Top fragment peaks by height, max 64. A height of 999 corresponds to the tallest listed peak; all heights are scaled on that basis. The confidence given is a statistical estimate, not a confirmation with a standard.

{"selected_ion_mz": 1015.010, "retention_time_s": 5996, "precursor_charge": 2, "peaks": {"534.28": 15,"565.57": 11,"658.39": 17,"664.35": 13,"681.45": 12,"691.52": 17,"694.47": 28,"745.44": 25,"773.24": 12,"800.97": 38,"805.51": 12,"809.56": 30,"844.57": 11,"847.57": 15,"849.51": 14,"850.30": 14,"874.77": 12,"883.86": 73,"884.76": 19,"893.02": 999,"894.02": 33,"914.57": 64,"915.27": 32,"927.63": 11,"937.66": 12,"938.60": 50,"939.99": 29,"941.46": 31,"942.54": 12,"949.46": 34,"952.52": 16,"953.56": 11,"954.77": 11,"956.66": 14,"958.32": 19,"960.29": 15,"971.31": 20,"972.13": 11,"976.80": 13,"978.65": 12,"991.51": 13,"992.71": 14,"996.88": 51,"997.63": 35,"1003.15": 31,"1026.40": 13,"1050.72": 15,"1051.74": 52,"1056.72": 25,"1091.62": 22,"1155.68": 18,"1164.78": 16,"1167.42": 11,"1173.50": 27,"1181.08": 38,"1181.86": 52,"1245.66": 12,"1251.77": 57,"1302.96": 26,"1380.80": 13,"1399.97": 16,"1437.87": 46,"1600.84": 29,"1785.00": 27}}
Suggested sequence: MIPSYGESLIEDEK[Label:13C(6)15N(2)]LMR[Label:13C(6)15N(4)] [0.99]
Calculated monoisotopic mass: 2028.0027 Da
Share of listed intensity explained: 53%
Peak annotations: 694.47 is y5+ | 809.56 is y6+ | 938.60 is y7+ | 1051.74 is y8+ | 1251.77 is y10+ | 1437.87 is y12+ | 1785.00 is y15+ | 893.02 is y15++ | 1091.62 is b10+

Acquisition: The sample originates from Staphylococcus aureus subsp. aureus str. Newman. The protein sample was treated with trypsin for digestion. Acquired with CID fragmentation. Fragment m/z values are accurate only to about 0.5.